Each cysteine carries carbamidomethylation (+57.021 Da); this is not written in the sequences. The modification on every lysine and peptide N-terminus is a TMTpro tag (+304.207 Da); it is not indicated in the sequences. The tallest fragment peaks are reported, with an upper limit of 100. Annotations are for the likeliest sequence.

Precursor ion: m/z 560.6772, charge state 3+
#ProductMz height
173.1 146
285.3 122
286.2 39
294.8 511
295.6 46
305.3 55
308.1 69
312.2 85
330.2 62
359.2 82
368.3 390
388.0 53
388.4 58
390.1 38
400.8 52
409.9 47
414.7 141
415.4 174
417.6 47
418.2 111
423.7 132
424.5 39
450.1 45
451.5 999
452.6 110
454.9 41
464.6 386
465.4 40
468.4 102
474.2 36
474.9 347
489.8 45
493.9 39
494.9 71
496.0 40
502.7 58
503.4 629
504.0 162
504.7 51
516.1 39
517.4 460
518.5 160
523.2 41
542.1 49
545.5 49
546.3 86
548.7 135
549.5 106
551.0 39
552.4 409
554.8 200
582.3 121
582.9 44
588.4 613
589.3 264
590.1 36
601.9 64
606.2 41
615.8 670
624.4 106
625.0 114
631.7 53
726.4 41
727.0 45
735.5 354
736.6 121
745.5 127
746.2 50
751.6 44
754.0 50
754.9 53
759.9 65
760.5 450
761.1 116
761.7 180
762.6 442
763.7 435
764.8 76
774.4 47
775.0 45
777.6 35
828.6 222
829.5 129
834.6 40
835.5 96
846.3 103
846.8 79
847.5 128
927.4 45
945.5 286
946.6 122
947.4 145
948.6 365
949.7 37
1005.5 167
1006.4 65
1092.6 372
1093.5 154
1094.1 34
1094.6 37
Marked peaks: 294.8 y2^2+, 368.3 y3^2+, 418.2 b1 or y4^2+, 423.7 b5^2+, 451.5 y1, 452.6 y1 13C, 464.6 b6-18^2+, 468.4 y5^2+, 517.4 b2, 518.5 b2 13C, 554.8 p-18^3+, 582.3 y7^2+, 588.4 y2, 589.3 y2 13C, 615.8 b8^2+, 735.5 y3, 736.6 y3 13C, 745.5 b4, 828.6 b5-18, 829.5 b5-18 13C, 834.6 y4, 945.5 b6, 946.6 b6 13C, 1092.6 b7, 1093.5 b7 13C
ID: LVPMTVFHK, very strong
Modifications: only the fixed ones
Error: +0.5 ppm
Bonds covered: 6 of 8
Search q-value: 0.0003
Species: Mus musculus
Residues the ladder does not order: L1-V2, P3-M4

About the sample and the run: Species: Mus musculus. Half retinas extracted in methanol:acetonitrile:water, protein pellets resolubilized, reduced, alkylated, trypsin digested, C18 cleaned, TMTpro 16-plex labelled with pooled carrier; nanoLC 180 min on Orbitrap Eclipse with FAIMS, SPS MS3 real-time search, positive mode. The sample: material: retina; mixed conditions: nine mouse strains at 4, 12 and 18 months, both sexes, plus pooled carrier channel. Protein cleavage by trypsin. Instrument = Orbitrap Eclipse; fragmentation = CID. MS2 resolution: low (0.5 m/z tolerance).